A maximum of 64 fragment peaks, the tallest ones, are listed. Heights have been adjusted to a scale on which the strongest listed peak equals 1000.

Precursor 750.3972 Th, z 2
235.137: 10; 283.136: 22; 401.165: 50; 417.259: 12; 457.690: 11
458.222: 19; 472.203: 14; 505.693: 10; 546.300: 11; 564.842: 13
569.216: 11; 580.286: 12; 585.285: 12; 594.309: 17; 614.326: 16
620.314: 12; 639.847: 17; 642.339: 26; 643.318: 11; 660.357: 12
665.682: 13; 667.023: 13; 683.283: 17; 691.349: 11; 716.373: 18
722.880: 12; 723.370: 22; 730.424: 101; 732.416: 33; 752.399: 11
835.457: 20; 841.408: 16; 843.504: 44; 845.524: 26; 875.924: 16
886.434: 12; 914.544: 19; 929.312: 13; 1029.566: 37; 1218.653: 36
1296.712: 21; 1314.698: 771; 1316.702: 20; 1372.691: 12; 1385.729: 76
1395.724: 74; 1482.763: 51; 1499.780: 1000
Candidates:
* NAPTSDALALENRK: very high, 99%
PTMs: none; Elemental formula: C62H106N20O23; Mass error: +3.9 ppm; Intensity explained: 78%; Bond coverage: 10 of 13; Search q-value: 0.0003; From protein: Outer membrane protein TolC (SAMN05444388_102476, A0A1M5JCZ8); Position in protein: 244-257; Protein's organism: Flavobacterium johnsoniae; Neutral mass: 1498.780 Da
Peak labels: 283.136 (b3) | 401.165 (int(PTSD)) | 417.259 (y3) | 472.203 (int(PTSDA)) | 546.300 (y4) | 569.216 (b6-17) | 585.285 (int(PTSDAL)) | 730.424 (y6) | 841.408 (b9) | 843.504 (y7) | 914.544 (y8) | 1029.566 (y9) | 1296.712 (y12-18) | 1314.698 (y12) | 1385.729 (y13) | 1499.780 (precursor)

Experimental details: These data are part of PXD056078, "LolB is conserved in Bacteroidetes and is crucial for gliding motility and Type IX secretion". Origin (species): Flavobacterium johnsoniae. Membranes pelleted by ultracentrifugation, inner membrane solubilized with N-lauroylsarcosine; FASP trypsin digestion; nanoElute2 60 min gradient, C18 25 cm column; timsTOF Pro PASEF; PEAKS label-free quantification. The protein sample was treated with trypsin for digestion. Instrument for these spectra: timsTOF Pro.